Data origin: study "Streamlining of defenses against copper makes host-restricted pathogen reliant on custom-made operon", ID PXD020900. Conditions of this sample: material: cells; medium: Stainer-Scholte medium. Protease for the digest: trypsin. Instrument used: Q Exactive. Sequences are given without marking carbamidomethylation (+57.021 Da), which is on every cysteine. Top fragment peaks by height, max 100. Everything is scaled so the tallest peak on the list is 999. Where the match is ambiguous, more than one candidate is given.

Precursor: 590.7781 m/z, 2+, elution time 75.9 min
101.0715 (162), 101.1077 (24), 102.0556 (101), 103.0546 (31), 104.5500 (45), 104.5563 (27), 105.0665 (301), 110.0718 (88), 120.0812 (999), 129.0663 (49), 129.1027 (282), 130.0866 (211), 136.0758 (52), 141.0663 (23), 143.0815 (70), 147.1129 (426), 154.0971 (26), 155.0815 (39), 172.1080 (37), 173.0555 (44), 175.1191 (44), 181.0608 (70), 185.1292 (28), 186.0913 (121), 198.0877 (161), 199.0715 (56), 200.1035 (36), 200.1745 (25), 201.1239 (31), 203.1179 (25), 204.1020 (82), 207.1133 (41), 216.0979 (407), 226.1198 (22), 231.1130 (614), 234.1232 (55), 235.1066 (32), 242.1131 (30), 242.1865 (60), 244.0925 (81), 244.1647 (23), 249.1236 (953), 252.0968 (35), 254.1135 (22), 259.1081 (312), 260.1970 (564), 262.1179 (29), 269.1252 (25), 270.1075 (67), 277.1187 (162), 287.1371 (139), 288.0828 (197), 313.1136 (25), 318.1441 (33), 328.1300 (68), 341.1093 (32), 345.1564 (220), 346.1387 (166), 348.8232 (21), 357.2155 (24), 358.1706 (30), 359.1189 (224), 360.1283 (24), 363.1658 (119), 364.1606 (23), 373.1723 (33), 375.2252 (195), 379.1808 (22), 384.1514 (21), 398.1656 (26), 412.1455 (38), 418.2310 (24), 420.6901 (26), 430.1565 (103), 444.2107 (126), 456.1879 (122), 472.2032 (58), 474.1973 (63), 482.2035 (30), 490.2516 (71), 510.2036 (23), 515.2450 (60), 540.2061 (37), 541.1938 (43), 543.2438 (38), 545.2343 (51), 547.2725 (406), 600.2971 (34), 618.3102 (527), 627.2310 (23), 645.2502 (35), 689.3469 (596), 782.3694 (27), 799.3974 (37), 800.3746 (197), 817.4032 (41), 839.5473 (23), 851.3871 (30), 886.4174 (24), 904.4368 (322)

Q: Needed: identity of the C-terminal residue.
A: K = lysine.

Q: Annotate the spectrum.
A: y1 +K 147.1129 | y2 +L 260.1970 | y3 +D 375.2252 | y4 +D 490.2516 | y5 +G 547.2725 | y6 +A 618.3102 | y7 +A 689.3469 | y8 +Q 817.4032 | y9 +S 904.4368 | b2 +EF 277.1187 | y1-H2O 129.1027 | y1-NH3 130.0866 | y2-H2O 242.1865 | y3-H2O 357.2155 | y6-H2O 600.2971 | y8-H2O 799.3974 | y8-NH3 800.3746 | y9-NH3^2 444.2107 | b2-H2O 259.1081 | b3-H2O 346.1387 | b4-H2O 474.1973 | b5-H2O 545.2343 | a1 102.0556 | a2 249.1236 | AG internal 129.0663 | AA internal 143.0815 | QA-CO internal 172.1080 | GD internal 173.0555 | SQ-H2O internal 198.0877 | QA internal 200.1035 | FS-CO internal 207.1133 | SQ internal 216.0979 | FS internal 235.1066 | AGD internal 244.0925 | SQA-H2O internal 269.1252 | SQA internal 287.1371 | GDD internal 288.0828 | FSQ-H2O internal 345.1564 | SQAA internal 358.1706 | AGDD internal 359.1189 | FSQ internal 363.1658 | Q immonium 101.0715 | K immonium 101.1077 | F immonium 120.0812

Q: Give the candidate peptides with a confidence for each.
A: EFSQAAGDDLK
How sure: 0.99

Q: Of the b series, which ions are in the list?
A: b2.